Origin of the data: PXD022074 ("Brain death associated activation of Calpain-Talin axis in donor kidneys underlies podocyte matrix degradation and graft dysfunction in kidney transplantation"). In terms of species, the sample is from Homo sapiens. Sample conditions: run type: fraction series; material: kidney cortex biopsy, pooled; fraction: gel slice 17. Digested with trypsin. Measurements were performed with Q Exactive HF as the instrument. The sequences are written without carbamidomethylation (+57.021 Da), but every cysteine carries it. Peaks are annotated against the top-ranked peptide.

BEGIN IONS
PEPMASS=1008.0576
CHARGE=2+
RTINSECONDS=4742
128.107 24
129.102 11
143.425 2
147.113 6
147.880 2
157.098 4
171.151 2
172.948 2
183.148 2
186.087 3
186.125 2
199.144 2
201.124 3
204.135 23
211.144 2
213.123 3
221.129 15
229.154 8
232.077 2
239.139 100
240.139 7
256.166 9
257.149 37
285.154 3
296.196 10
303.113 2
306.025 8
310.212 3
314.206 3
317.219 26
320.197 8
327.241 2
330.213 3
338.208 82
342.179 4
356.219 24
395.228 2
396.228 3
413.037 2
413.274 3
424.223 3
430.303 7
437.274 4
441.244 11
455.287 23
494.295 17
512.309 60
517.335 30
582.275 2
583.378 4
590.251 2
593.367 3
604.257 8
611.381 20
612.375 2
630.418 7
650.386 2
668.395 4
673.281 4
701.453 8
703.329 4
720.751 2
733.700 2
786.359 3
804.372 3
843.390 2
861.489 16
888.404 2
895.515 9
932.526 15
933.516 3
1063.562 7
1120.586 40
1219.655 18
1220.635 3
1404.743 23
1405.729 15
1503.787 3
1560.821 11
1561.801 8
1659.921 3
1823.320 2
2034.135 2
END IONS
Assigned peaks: {"y1": 147.113, "y2": 204.135, "y3": 317.219, "y4": 430.303, "y5": 517.335, "y6": 630.418, "y7": 701.453, "y8": 861.489, "y9": 932.526, "y10": 1063.562, "y11": 1120.586, "y12": 1219.655, "y14": 1404.743, "y16": 1560.821, "b2": 257.149, "b3": 356.219, "b4": 455.287, "b5": 512.309, "b6": 611.381, "b7": 668.395, "y1-18": 129.102, "y2-18": 186.125, "y4-17": 413.274, "b2-18": 239.139, "b3-18": 338.208, "b4-18": 437.274, "b5-18": 494.295, "b6-18": 593.367, "b7-18": 650.386, "a1": 128.107, "a2": 229.154, "a6": 583.378, "internal VG": 157.098, "internal VV-28": 171.151, "internal GQ": 186.087, "internal VV": 199.144, "internal TV": 201.124, "internal AC": 232.077, "internal VVG": 256.166, "internal VGQ": 285.154, "internal ISI-18": 296.196, "internal ACA": 303.113, "internal ISI": 314.206, "internal GVGQ": 342.179}
What it could be:
#1 [+42.0106]-ITVVGVGQVGMACAISILGK (0.85)
PTMs: acetylation on the N-terminus
Formula: C88H155N23O26S2
Calculated monoisotopic mass: 2014.0955 Da
Bond coverage: 18 of 19
Measured neutral mass: 2014.101 Da